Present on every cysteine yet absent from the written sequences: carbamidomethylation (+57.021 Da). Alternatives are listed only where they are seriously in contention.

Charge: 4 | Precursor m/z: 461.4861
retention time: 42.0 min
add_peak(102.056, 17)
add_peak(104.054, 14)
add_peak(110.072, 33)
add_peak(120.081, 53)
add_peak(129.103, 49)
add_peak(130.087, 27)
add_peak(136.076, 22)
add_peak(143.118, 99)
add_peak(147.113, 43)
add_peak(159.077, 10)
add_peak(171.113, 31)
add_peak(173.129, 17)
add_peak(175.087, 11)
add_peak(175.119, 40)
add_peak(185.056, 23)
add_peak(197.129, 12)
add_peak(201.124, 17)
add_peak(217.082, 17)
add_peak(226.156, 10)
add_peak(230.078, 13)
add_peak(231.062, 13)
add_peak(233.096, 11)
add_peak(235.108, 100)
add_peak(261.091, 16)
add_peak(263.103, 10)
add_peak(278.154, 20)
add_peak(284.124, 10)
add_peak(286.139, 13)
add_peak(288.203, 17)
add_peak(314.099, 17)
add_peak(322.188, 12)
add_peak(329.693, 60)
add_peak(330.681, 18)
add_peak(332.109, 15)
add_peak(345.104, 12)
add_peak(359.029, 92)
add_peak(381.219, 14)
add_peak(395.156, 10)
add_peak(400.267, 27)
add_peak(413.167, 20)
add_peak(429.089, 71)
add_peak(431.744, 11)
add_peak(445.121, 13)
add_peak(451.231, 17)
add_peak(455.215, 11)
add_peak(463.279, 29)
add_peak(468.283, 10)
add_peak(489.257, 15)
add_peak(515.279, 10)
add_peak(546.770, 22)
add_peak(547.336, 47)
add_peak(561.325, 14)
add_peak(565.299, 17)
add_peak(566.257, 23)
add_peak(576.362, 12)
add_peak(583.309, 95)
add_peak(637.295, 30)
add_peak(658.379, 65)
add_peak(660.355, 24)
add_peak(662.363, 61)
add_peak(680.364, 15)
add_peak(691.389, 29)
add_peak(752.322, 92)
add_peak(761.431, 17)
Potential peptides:
* KPIEDPAN[+0.9840]DTVDFPKR: 0.99
Modified residues: deamidation on N8; Formula: C81H127N21O28; Monoisotopic mass: 1841.9159 Da; Species: Homo sapiens; Neutral mass: 1841.915 Da; Order not fixed by the main ion series: K1-P2, I3-E4, P14-K15
Labelled peaks: b5 (583.309); y5 (662.363); imm. F (120.081); y4 (547.336); y1 (175.119); y3 (400.267); y9^2 (546.770); internal EDPA (413.167); imm. E (102.056); y6 (761.431); internal N[+0.9840]DT-H2O (314.099); b5-H2O (565.299); y8^2 (489.257); internal N[+0.9840]DT (332.109); b6 (680.364); y6^2 (381.219); y7^2 (431.744); internal PIED (455.215); b2 (226.156); internal DPA (284.124); b4 (468.283)

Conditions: In terms of species, the sample is from Homo sapiens. Conditions of this sample: material: bladder tissue; method: LC-MS/MS, Q Exactive HF. Proteolysis: trypsin. These are HCD spectra.